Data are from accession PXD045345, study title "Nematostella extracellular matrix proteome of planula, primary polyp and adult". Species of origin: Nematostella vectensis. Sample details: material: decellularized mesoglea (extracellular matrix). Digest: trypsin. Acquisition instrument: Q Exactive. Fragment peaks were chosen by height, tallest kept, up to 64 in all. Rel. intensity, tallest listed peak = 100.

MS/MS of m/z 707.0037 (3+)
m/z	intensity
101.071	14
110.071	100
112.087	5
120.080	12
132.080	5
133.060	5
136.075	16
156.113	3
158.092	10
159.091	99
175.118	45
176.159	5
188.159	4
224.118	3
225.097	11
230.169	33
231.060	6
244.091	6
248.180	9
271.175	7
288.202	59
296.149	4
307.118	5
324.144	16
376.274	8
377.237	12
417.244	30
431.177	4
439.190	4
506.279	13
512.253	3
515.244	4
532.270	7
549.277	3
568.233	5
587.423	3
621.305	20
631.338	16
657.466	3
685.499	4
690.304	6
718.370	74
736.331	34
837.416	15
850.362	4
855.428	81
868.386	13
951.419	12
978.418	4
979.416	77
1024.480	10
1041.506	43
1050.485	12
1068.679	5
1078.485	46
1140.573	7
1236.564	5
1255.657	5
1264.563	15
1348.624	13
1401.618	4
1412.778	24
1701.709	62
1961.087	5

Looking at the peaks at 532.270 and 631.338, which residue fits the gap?
Between the peaks lies a gap of 99.068, matching valine (V), for which the residue mass is 99.068.

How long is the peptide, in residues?
15 residues long.

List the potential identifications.
#1 [TMT6plex]-FEDDDQVWHSVDEIR	99%

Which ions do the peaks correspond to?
{"101.071": "Q immonium", "110.071": "H immonium", "112.087": "R-NH3 immonium", "120.080": "F immonium", "158.092": "y(1)-NH3", "159.091": "W immonium", "175.118": "y(1)", "225.097": "int. HS", "230.169": "tag ion", "231.060": "int. DD", "244.091": "int. DQ", "271.175": "y(2)-NH3", "288.202": "y(2)", "296.149": "int. WH-CO", "324.144": "int. WH", "377.237": "b(1)", "417.244": "y(3)", "431.177": "int. SVDE", "439.190": "int. HSVD", "506.279": "b(2)", "512.253": "y(8)-H2O++", "515.244": "y(4)-NH3", "532.270": "y(4)", "621.305": "b(3)", "631.338": "y(5)", "718.370": "y(6)", "736.331": "b(4)", "837.416": "y(7)-H2O", "855.428": "y(7)", "951.419": "a(6)", "979.416": "b(6)", "1024.480": "y(8)-NH3", "1041.506": "y(8)", "1050.485": "a(7)", "1078.485": "b(7)", "1140.573": "y(9)", "1236.564": "a(8)", "1264.563": "b(8)", "1401.618": "b(9)"}

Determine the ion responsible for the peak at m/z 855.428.
The signal at m/z 855.428 is annotated y(7): the last 7 residues (HSVDEIR), charge 1+.

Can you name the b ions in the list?
b1, b2, b3, b4, b6, b7, b8 and b9.